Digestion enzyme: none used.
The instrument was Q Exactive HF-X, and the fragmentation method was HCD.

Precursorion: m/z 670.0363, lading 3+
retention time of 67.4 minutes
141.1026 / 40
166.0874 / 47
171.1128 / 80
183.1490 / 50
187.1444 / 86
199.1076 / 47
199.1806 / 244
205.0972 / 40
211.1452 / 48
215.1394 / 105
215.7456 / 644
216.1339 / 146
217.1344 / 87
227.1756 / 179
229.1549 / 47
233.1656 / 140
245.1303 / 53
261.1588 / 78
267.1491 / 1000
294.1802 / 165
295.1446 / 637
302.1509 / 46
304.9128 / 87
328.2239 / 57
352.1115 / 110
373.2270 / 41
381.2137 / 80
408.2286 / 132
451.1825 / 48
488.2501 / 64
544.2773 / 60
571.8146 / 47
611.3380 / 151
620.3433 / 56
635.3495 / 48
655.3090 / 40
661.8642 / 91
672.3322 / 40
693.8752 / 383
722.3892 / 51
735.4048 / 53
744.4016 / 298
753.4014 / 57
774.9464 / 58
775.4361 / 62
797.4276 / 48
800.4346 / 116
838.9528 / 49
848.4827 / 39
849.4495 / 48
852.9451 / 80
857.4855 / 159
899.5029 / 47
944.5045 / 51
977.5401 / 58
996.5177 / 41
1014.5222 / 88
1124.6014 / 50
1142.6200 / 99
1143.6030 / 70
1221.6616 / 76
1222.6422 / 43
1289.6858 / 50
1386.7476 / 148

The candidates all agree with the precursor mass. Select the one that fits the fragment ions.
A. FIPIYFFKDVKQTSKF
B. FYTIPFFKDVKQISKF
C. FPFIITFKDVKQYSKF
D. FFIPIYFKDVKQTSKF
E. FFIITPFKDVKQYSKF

Final answer: E, FFIITPFKDVKQYSKF. Matching b and y ions: 4 for A, 5 for B, 12 for C, 6 for D and 17 for E.

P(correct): 0.99
Annotation:
* 166.0874 = y1+
* 171.1128 = internal TP-CO
* 187.1444 = internal IT-CO
* 199.1076 = internal TP
* 199.1806 = internal II-CO
* 215.1394 = internal IT
* 216.1339 = internal SK
* 217.1344 = internal PF-CO
* 227.1756 = internal II
* 233.1656 = internal FI-CO
* 245.1303 = internal PF
* 261.1588 = internal FI
* 267.1491 = a2+
* 294.1802 = y2+
* 295.1446 = b2+
* 328.2239 = internal IIT
* 373.2270 = internal PFK
* 381.2137 = y3+
* 408.2286 = b3+
* 488.2501 = internal PFKD
* 544.2773 = y4+
* 571.8146 = y9++
* 655.3090 = y5-NH3+
* 672.3322 = y5+
* 693.8752 = y11++
* 735.4048 = y12-H2O++
* 744.4016 = y12++
* 800.4346 = y6+
* 848.4827 = b7-H2O+
* 849.4495 = b14-NH3++
* 857.4855 = y14++
* 899.5029 = y7+
* 977.5401 = b8-NH3+
* 996.5177 = y8-H2O+
* 1014.5222 = y8+
* 1124.6014 = y9-H2O+
* 1142.6200 = y9+
* 1289.6858 = y10+
* 1386.7476 = y11+